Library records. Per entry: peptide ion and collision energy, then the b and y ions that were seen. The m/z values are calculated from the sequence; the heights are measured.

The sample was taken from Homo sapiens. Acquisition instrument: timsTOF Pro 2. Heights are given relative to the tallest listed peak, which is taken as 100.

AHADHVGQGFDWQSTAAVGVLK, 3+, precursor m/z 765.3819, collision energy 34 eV
(568.249, 100) b(11)^2+
(586.392, 37) y(6)
(631.295, 19) b(6)
(661.289, 60) b(12)^2+
(725.318, 72) b(13)^2+
(758.477, 39) y(8)
(768.834, 77) b(14)^2+
(819.358, 88) b(15)^2+
(845.509, 63) y(9)
(973.568, 53) y(10)

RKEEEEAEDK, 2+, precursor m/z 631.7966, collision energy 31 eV
(262.140, 74) y(2)
(285.203, 30) b(2)
(391.182, 96) y(3)
(414.246, 34) b(3)
(462.219, 82) y(4)
(543.289, 58) b(4)
(591.262, 41) y(5)
(672.331, 35) b(5)
(801.374, 100) b(6)
(849.347, 47) y(7)
(872.411, 31) b(7)
(1001.453, 69) b(8)
(1116.480, 14) b(9)

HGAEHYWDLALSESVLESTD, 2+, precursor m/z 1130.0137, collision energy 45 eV
(322.124, 93) y(3)
(451.167, 59) y(4)
(532.226, 75) b(5)
(564.251, 43) y(5)
(695.290, 45) b(6)
(750.352, 21) y(7)
(879.394, 86) y(8)
(881.369, 70) b(7)
(966.426, 100) y(9)
(996.396, 52) b(8)
(1180.517, 38) b(10)